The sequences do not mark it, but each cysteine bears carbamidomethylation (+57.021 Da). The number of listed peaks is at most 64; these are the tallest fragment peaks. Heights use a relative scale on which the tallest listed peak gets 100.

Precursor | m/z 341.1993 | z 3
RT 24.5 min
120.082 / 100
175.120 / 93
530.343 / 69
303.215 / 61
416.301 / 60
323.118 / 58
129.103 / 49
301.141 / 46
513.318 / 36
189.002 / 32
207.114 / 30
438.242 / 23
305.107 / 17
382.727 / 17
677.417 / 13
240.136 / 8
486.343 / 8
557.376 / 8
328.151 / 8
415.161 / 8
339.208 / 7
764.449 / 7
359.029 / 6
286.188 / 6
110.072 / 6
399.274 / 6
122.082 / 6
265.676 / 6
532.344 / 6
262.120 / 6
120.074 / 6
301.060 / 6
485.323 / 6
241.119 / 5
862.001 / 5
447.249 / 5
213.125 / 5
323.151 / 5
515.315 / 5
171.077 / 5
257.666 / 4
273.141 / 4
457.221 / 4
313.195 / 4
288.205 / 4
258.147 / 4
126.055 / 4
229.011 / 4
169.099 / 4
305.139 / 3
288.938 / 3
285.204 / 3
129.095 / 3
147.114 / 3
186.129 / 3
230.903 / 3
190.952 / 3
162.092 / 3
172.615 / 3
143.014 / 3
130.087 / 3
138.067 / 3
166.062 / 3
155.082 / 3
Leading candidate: KESFNLKR
Confidence: 99%
Modified residues: none
Monoisotopic mass: 1020.5716 Da
Precursor mass error: +4.3 ppm
Matched intensity: 58%
Residues whose order the peaks leave open: none
Interpreted peaks: F immonium at 120.082 | y1 at 175.120 | y4 at 530.343 | y2 at 303.215 | y3 at 416.301 | y4-NH3 at 513.318 | y7-H2O^2 at 438.242 | y6^2 at 382.727 | y5 at 677.417 | b2-H2O at 240.136 | b3-NH3 at 328.151 | y5^2 at 339.208 | y6 at 764.449 | y2-NH3 at 286.188 | y3-NH3 at 399.274 | y4^2 at 265.676 | int FN at 262.120 | b2-NH3 at 241.119 | y7^2 at 447.249 | b2 at 258.147 | y2-H2O at 285.204

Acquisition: Sample source (organism): Homo sapiens. Fragmented by HCD.